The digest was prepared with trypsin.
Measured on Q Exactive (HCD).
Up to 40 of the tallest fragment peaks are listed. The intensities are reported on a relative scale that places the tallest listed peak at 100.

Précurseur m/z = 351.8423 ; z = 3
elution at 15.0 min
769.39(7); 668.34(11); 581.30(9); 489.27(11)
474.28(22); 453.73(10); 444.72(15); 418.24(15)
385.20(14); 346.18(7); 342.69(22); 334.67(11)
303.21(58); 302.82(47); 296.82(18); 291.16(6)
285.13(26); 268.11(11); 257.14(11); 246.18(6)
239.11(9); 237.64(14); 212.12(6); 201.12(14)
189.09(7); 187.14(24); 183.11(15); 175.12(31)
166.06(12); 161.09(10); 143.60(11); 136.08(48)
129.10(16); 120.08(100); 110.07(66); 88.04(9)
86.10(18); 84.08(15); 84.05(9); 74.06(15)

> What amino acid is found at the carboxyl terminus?
R, that is, arginine.

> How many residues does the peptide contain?
8 amino acid residues.

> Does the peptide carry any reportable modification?
No, there is none to report.

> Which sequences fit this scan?
FHTSYDKR - 0.99

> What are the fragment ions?
mz,ion
175.12,y1
303.21,y2
418.24,y3
581.30,y4
291.16,y4 2+
668.34,y5
334.67,y5 2+
769.39,y6
385.20,y6 2+
453.73,y7 2+
302.82,y7 3+
285.13,b2
143.60,y2-NH3 2+
444.72,y7-H2O 2+
257.14,a2
161.09,internal-TS-CO
189.09,internal-TS
239.11,internal-HT
74.06,immonium T
84.08,immonium K-NH3
88.04,immonium D
110.07,immonium H
120.08,immonium F
136.08,immonium Y